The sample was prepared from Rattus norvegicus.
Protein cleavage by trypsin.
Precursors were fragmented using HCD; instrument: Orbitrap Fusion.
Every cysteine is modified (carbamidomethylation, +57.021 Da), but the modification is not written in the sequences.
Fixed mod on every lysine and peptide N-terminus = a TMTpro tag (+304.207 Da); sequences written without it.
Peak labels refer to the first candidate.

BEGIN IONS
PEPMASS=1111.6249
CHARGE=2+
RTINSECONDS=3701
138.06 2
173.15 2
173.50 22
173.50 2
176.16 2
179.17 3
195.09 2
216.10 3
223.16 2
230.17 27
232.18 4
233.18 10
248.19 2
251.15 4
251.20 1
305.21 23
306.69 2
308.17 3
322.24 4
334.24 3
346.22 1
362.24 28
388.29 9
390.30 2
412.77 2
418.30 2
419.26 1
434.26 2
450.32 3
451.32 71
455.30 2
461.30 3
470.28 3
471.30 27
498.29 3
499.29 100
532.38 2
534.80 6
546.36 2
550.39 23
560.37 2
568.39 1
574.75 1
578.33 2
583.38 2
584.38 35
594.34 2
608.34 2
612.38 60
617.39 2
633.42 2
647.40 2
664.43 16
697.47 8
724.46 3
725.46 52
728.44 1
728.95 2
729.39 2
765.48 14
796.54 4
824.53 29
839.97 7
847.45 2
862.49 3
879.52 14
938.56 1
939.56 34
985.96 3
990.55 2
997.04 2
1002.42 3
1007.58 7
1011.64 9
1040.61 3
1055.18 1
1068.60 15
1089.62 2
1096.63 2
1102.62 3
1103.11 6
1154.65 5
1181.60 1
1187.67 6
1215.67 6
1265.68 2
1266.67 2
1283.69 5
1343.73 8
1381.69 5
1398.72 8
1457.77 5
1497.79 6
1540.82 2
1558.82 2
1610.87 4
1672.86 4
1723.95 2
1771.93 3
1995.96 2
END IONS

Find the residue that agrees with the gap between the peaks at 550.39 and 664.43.
The separation is 114.04, consistent with asparagine (N) at residue mass 114.04.

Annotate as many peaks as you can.
* 451.32 = y1 +K
* 550.39 = y2 +V
* 664.43 = y3 +N
* 765.48 = y4 +T
* 879.52 = y5 +N
* 1007.58 = y6 +Q
* 1154.65 = y7 +F
* 1283.69 = y8 +E
* 1398.72 = y9 +D
* 1497.79 = y10 +V
* 1610.87 = y11 +L
* 1723.95 = y12 +I
* 362.24 = b1 +G
* 499.29 = b2 +H
* 612.38 = b3 +I
* 725.46 = b4 +L
* 824.53 = b5 +V
* 939.56 = b6 +D
* 1068.60 = b7 +E
* 534.80 = b7 2+
* 1215.67 = b8 +F
* 608.34 = b8 2+
* 1343.73 = b9 +Q
* 1457.77 = b10 +N
* 729.39 = b10 2+
* 1558.82 = b11 +T
* 1672.86 = b12 +N
* 1771.93 = b13 +V
* 532.38 = y2-H2O
* 647.40 = y3-NH3
* 990.55 = y6-NH3
* 1265.68 = y8-H2O
* 1266.67 = y8-NH3
* 1381.69 = y9-NH3
* 1540.82 = b11-H2O
* 334.24 = a1
* 471.30 = a2
* 584.38 = a3
* 697.47 = a4
* 796.54 = a5
* 1040.61 = a7
* 1187.67 = a8
* 1102.62 = parent-H2O 2+
* 1103.11 = parent-NH3 2+
* 216.10 = internal-NT
* 223.16 = internal-HI-CO
* 251.15 = internal-HI
* 305.21 = tag ion

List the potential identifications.
GHILVDEFQNTNVK [firm]

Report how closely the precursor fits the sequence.
The expected m/z is 1111.6249, making the error 0.0 ppm.

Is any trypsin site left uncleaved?
It has none.

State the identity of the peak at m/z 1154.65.
Ion: y7. m/z: 1154.65. Corresponds to the last 7 residues (FQNTNVK), charge 1+.

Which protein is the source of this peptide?
Glutathione reductase (Gsr, P70619), residues 257 to 270.